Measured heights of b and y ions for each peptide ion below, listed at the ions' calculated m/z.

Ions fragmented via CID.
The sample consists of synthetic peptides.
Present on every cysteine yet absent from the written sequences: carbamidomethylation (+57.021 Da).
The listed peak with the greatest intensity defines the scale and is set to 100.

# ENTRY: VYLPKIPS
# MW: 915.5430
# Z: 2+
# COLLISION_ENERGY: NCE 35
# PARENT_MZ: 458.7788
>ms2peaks
817.482, 2.0% [y7]; 714.455, 10.0% [b6];
654.419, 64.0% [y6]; 601.371, 2.0% [b5];
541.334, 100.0% [y5]; 444.282, 11.0% [y4];
409.245, 2.0% [y7++]; 406.257, 5.0% [b7++];
376.223, 55.0% [b3]; 357.731, 7.0% [b6++];
327.713, 12.0% [y6++]; 316.187, 2.0% [y3];
263.139, 60.0% [b2]; 203.103, 7.0% [y2]
//

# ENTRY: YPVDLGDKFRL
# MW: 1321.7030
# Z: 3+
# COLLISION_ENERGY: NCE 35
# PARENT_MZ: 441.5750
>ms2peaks
596.311, 1.0% [b10++]; 580.327, 100.0% [y10++];
563.366, 1.0% [y4]; 531.801, 52.0% [y9++];
482.267, 10.0% [y8++]; 475.219, 18.0% [b4];
435.271, 5.0% [y3]; 424.753, 49.0% [y7++];
368.211, 3.0% [y6++]; 282.187, 3.0% [y4++];
261.123, 6.0% [b2]
//

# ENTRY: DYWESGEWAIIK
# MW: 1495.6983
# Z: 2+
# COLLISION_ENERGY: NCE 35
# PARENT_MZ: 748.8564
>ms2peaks
1350.600, 33.3% [b11]; 1237.516, 37.5% [b10];
1218.615, 20.8% [y10]; 1124.432, 12.5% [b9];
1053.395, 12.5% [b8]; 1032.536, 58.3% [y9];
903.493, 83.3% [y8]; 867.316, 16.7% [b7];
816.461, 70.8% [y7]; 759.440, 8.3% [y6];
738.273, 4.2% [b6]; 691.343, 16.7% [y11++];
681.251, 45.8% [b5]; 630.397, 25.0% [y5];
609.811, 100.0% [y10++]; 594.219, 29.2% [b4];
516.772, 16.7% [y9++]; 465.177, 25.0% [b3];
444.318, 16.7% [y4]; 373.281, 8.3% [y3];
279.098, 4.2% [b2]; 260.197, 8.3% [y2]
//

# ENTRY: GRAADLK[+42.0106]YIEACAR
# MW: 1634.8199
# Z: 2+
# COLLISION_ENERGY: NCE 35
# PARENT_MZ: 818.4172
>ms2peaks
1461.715, 6.0% [b13]; 1422.705, 9.0% [y12];
1390.678, 4.0% [b12]; 1351.667, 12.0% [y11];
1280.630, 9.0% [y10]; 1230.648, 8.0% [b11];
1165.603, 100.0% [y9]; 1159.611, 35.0% [b10];
1052.519, 15.0% [y8]; 1030.568, 9.0% [b9];
917.484, 9.0% [b8]; 882.414, 23.0% [y7];
789.906, 9.0% [y13++]; 754.421, 11.0% [b7];
731.361, 1.0% [b13++]; 719.350, 9.0% [y6];
695.843, 4.0% [b12++]; 676.337, 2.0% [y11++];
640.819, 4.0% [y10++]; 615.828, 3.0% [b11++];
606.266, 9.0% [y5]; 584.315, 4.0% [b6];
580.309, 2.0% [b10++]; 515.788, 1.0% [b9++];
477.224, 25.0% [y4]; 471.231, 54.0% [b5];
441.711, 1.0% [y7++]; 406.187, 2.0% [y3];
356.204, 3.0% [b4]; 285.167, 5.0% [b3];
246.156, 2.0% [y2]
//

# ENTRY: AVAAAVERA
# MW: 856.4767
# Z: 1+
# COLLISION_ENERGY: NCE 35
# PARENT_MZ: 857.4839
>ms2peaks
786.447, 100.0% [y8]; 768.436, 27.0% [b8];
687.378, 3.0% [y7]; 616.341, 4.0% [y6];
612.335, 4.0% [b7]; 545.304, 3.0% [y5];
483.293, 7.0% [b6]; 474.267, 2.0% [y4];
384.224, 15.0% [b5]; 313.187, 5.0% [b4];
246.156, 2.0% [y2]
//

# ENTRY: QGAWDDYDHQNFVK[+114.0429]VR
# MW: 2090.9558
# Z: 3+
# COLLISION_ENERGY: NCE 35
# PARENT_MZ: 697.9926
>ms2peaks
1004.564, 11.0% [y7]; 982.456, 11.0% [y15++];
959.429, 3.0% [b15++]; 953.945, 14.0% [y14++];
951.348, 8.0% [b8]; 918.427, 27.0% [y13++];
909.895, 5.0% [b14++]; 876.505, 26.0% [y6];
836.321, 3.0% [b7]; 825.387, 72.0% [y12++];
788.826, 2.0% [b13++]; 767.873, 100.0% [y11++];
762.462, 21.0% [y5]; 739.292, 3.0% [b12++];
710.360, 49.0% [y10++]; 673.258, 9.0% [b6];
665.758, 6.0% [b11++]; 628.828, 24.0% [y9++];
615.394, 52.0% [y4]; 608.736, 3.0% [b10++];
571.315, 33.0% [y8++]; 558.231, 5.0% [b5];
544.707, 6.0% [b9++]; 516.325, 38.0% [y3];
502.785, 8.0% [y7++]; 443.204, 3.0% [b4];
438.756, 5.0% [y6++]; 381.735, 3.0% [y5++];
308.200, 3.0% [y4++]; 274.187, 8.0% [y2];
257.124, 4.0% [b3]
//

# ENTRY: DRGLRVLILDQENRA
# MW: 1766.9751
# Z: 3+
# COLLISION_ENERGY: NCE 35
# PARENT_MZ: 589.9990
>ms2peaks
958.495, 6.5% [y8]; 845.411, 16.1% [y7];
839.971, 16.1% [b14++]; 761.920, 6.5% [b13++];
748.931, 25.8% [y13++]; 732.327, 22.6% [y6];
704.899, 35.5% [b12++]; 640.378, 6.5% [b11++];
617.300, 74.2% [y5]; 576.348, 100.0% [b10++];
518.835, 41.9% [b9++]; 489.242, 6.5% [y4];
462.293, 6.5% [b8++]; 405.751, 3.2% [b7++];
360.199, 32.2% [y3]; 299.675, 9.7% [b5++];
272.135, 6.5% [b2]
//

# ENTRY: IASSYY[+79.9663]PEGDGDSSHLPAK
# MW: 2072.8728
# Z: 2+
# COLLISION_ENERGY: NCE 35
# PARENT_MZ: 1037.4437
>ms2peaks
1759.685, 17.0% [b16]; 1715.695, 3.0% [y15];
1646.601, 5.0% [b15]; 1552.632, 13.0% [y14];
1422.510, 2.0% [b13]; 1335.478, 5.0% [b12];
1309.602, 100.0% [y13]; 1220.451, 2.0% [b11];
1212.549, 2.0% [y12]; 1163.429, 13.0% [b10];
1083.506, 15.0% [y11]; 1048.402, 1.0% [b9];
1026.485, 5.0% [y10]; 991.381, 7.0% [b8];
980.902, 5.0% [y18++]; 964.391, 4.0% [b18++];
945.383, 17.0% [y17++]; 928.872, 2.0% [b17++];
911.458, 25.0% [y9]; 901.867, 14.0% [y16++];
880.346, 4.0% [b16++]; 858.351, 5.0% [y15++];
854.437, 2.0% [y8]; 776.819, 4.0% [y14++];
765.286, 16.0% [b6]; 739.410, 9.0% [y7];
652.378, 7.0% [y6]; 606.778, 1.0% [y12++];
565.346, 2.0% [y5]; 522.256, 1.0% [b5];
428.287, 5.0% [y4]; 315.203, 4.0% [y3]
//

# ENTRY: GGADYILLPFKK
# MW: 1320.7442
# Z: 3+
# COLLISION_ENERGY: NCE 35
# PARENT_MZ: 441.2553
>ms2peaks
745.497, 2.0% [y6]; 690.346, 6.0% [b7];
632.413, 5.0% [y5]; 604.358, 100.0% [y10++];
577.262, 2.0% [b6]; 568.839, 55.0% [y9++];
519.329, 12.0% [y4]; 511.326, 18.0% [y8++];
464.178, 2.0% [b5]; 429.794, 7.0% [y7++];
422.276, 18.0% [y3]; 373.252, 4.0% [y6++];
316.710, 3.0% [y5++]; 301.114, 2.0% [b4];
260.168, 5.0% [y4++]; 186.087, 2.0% [b3]
//